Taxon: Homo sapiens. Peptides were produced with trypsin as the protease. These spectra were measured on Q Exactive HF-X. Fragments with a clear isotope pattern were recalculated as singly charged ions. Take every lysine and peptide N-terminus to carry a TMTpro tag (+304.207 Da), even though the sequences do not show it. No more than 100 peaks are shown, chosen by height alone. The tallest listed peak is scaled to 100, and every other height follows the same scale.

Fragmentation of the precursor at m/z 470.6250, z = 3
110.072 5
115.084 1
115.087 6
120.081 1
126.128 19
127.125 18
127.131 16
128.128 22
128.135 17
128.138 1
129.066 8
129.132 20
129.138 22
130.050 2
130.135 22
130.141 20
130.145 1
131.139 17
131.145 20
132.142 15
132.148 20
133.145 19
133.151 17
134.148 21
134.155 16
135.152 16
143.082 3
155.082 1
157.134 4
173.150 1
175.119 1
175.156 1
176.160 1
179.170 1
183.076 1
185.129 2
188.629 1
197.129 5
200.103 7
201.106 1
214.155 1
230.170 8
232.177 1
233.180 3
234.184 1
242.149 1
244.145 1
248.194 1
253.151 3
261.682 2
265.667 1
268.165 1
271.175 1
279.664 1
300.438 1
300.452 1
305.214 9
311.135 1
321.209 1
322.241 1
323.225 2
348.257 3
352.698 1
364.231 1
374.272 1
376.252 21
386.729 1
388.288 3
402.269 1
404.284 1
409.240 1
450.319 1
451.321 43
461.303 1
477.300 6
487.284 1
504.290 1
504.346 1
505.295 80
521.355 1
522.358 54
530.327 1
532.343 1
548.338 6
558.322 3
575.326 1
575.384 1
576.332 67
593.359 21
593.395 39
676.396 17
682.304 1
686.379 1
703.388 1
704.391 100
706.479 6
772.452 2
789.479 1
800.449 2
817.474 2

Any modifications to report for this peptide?
No, nothing to report.

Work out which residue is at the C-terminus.
K (lysine).

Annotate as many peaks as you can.
451.321 is y1; 522.358 is y2; 261.682 is y2 2+; 593.395 is y3; 706.479 is y4; 376.252 is b1; 505.295 is b2; 576.332 is b3; 704.391 is b4; 817.474 is b5; 504.346 is y2-H2O; 575.384 is y3-H2O; 487.284 is b2-H2O; 558.322 is b3-H2O; 686.379 is b4-H2O; 800.449 is b5-NH3; 348.257 is a1; 477.300 is a2; 548.338 is a3; 676.396 is a4; 789.479 is a5; 115.087 is int(AA-CO); 143.082 is int(AA); 157.134 is int(IA-CO); 185.129 is int(IA); 200.103 is int(AQ); 214.155 is int(QI-CO); 242.149 is int(QI); 305.214 is intact tag; 126.128 is reporter ion; 127.125 is reporter ion; 127.131 is reporter ion; 128.128 is reporter ion; 128.135 is reporter ion; 128.138 is reporter ion; 129.132 is reporter ion; 129.138 is reporter ion; 130.135 is reporter ion; 130.141 is reporter ion; 130.145 is reporter ion; 131.139 is reporter ion; 131.145 is reporter ion; 132.142 is reporter ion; 132.148 is reporter ion; 133.145 is reporter ion; 133.151 is reporter ion; 134.148 is reporter ion; 134.155 is reporter ion; 135.152 is reporter ion; 201.106 is int(AQ) isotope

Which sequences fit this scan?
AEAQIAAK [0.99]